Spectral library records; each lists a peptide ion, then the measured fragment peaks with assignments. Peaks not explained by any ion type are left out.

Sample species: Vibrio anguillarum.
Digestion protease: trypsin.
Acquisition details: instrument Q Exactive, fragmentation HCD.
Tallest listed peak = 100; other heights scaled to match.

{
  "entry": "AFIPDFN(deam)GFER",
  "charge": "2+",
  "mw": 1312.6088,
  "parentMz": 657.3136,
  "mz": [102.055, 120.081, 158.092, 175.119, 183.149, 185.092, 191.118, 211.144, 213.087, 219.113, 249.123, 277.119, 360.156, 475.182, 491.717, 508.252, 623.279, 770.347, 885.375, 982.428],
  "I": [9, 100, 4, 32, 7, 17, 92, 4, 38, 91, 8, 6, 5, 4, 20, 43, 14, 25, 9, 22],
  "ann": ["imm. E", "imm. F", "y1-NH3", "y1", "int IP-CO", "int PD-CO", "a2", "int IP", "int PD", "b2", "int FE-CO", "int FE", "int PDF", "int PDFN(deam)", "y8++", "y4", "y5", "y6", "y7", "y8"]
}
Reliability: 0.99

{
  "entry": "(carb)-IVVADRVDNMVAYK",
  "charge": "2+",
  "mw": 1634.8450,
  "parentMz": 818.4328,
  "mz": [129.102, 130.086, 136.076, 147.113, 157.097, 256.166, 292.165, 310.176, 355.234, 381.213, 513.273, 548.286, 578.795, 725.363, 809.917, 911.494, 1025.539, 1156.579, 1227.657, 1255.646, 1298.693, 1326.687],
  "I": [100, 42, 84, 79, 44, 47, 10, 73, 16, 46, 8, 20, 12, 7, 18, 15, 26, 26, 10, 13, 11, 23],
  "ann": ["a1", "y1-NH3", "imm. Y", "y1", "b1", "b2", "y2-H2O", "y2", "b3", "y3", "b9++", "y9++", "b10++", "y6", "parent-NH3++", "b8", "b9", "b10", "a11", "b11", "a12", "b12"]
}
Reliability: 0.90